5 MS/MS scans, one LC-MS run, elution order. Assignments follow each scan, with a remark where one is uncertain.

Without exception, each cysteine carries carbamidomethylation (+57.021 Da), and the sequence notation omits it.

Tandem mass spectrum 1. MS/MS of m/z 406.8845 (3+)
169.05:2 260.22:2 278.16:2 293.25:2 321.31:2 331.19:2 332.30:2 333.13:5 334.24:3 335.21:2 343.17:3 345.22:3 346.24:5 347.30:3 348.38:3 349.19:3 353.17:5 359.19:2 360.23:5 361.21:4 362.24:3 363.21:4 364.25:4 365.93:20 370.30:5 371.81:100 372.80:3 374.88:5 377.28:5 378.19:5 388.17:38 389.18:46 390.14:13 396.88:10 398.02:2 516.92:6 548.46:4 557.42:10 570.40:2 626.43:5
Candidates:
1) LAQGEYIAPEK (toss-up)
Explained peaks:
ion	m/z
b4	370.30
b7²⁺	388.17
y5	557.42

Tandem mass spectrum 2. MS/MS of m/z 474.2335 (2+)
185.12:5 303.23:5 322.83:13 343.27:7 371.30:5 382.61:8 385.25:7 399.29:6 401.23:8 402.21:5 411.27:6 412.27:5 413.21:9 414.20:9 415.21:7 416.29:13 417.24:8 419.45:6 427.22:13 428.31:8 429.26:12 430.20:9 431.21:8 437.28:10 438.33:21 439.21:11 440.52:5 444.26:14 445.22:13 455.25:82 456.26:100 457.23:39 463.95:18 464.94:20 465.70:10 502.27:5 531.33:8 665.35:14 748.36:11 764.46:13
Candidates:
1) (ac)-MELSAAAGR (toss-up)
Explained peaks:
ion	m/z
b3	416.29

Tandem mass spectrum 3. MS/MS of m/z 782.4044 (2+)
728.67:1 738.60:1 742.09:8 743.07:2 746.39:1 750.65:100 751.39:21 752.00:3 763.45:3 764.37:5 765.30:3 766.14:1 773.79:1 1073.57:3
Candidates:
1) RM(ox)WVTGVVTQGASR (toss-up)
Explained peaks: no ion series assigned

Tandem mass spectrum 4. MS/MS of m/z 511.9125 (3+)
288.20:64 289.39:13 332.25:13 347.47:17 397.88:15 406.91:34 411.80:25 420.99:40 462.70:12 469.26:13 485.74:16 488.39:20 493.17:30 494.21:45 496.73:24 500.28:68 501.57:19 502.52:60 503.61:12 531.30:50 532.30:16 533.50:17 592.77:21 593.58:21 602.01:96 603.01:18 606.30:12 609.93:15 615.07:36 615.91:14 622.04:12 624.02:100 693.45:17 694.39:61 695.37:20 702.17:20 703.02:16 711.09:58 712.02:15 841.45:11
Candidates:
1) WYQAGAYQPFFR (very likely)
Explained peaks:
ion	m/z
b7-H2O²⁺	411.80
b7²⁺	420.99
y3	469.26
y8²⁺	493.17
b4-H2O	531.30
b4-H2O+i	532.30
b9²⁺	533.50
y10²⁺	592.77
b5	606.30
y5	694.39
y5+i	695.37

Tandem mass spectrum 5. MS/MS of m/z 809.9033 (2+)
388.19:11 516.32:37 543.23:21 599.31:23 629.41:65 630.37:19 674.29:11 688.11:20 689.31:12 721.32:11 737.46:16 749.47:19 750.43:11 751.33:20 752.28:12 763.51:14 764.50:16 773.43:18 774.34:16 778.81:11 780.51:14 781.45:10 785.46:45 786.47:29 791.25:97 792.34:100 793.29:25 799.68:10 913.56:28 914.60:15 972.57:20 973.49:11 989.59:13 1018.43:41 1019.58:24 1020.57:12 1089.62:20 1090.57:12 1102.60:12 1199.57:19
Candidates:
1) FLCCSASYLKGRR with an M+1 precursor (very likely)
Explained peaks:
ion	m/z
y3	388.19
y4	516.32
y10²⁺	599.31
y5	629.41
y5+i	630.37
b6-H2O	721.32
y6	792.34
y6+i	793.29
b9	1102.60

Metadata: The sample under study is from Homo sapiens. The study compares the proteome of ruptured (ulcerated) regions of human carotid atherosclerotic plaques with stable plaque tissue from the same specimens, using the PROTOMAP approach. Experimental condition: material: carotid atherosclerotic plaque tissue; clinical group: carotid atherosclerosis; method: SDS-PAGE in-gel tryptic digest, label-free LC-MS/MS; fraction: gel band 12. Digest: trypsin. Fragmentation was done with CID. Low-resolution MS/MS; allow 0.5 m/z on fragment masses.